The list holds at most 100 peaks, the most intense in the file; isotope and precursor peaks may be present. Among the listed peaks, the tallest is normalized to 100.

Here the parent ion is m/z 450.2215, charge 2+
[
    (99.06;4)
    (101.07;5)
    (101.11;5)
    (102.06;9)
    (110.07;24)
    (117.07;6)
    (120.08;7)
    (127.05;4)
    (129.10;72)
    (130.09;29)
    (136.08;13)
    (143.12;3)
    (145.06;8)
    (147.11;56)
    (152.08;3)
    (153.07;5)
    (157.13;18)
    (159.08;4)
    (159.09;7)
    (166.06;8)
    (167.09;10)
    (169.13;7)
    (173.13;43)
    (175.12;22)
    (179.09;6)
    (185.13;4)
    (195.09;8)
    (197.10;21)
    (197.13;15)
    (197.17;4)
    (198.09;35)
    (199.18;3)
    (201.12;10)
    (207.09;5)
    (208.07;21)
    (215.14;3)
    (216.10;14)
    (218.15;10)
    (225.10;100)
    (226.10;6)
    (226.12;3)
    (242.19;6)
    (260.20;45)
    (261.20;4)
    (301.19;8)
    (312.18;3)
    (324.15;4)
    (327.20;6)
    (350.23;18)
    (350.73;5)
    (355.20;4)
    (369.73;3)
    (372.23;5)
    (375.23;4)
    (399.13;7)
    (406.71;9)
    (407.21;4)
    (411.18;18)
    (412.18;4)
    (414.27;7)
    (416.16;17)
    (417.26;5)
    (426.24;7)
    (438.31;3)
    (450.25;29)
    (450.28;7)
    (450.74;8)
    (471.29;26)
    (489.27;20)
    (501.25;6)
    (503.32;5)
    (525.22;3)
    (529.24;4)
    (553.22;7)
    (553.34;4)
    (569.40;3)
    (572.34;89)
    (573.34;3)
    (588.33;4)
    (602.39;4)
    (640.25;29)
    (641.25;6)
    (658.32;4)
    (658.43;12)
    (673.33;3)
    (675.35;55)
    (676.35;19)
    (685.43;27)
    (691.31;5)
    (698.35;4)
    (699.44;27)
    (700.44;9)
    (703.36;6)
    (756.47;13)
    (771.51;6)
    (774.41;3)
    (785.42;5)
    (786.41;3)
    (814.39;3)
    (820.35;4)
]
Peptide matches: {"SHWGGDLK": "99%"}
PTMs: none | Formula: C40H58N12O12 | Calculated monoisotopic mass: 898.4297 Da | Error: -1.4 ppm | Share of listed intensity explained: 44% | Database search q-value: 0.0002
Annotation:
mz,ion
225.10,b2
129.10,y1-H2O
147.11,y1
675.35,y6
260.20,y2
640.25,b6
130.09,y1-NH3
110.07,H immonium
197.10,a2
489.27,y5
676.35,y6 isotope
411.18,b3
416.16,int. WGGD
406.71,y7++
159.09,W immonium
226.10,b2 isotope
242.19,y2-H2O
641.25,b6 isotope
101.11,K immonium
207.09,b2-H2O
375.23,y3
261.20,y2 isotope
407.21,y7++ isotope
658.32,y6-NH3
412.18,b3 isotope
525.22,b5
Probable second peptide in the scan: GSAITGPVAK (2+, m/z 450.76): b2 145.06, b3 216.10, y2 218.15, y4 414.27, y5 471.29, y6 572.34, y7 685.43, y8 756.47

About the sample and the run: Enzyme used for proteolysis: trypsin. Fragmentation: HCD; instrument: Orbitrap Fusion.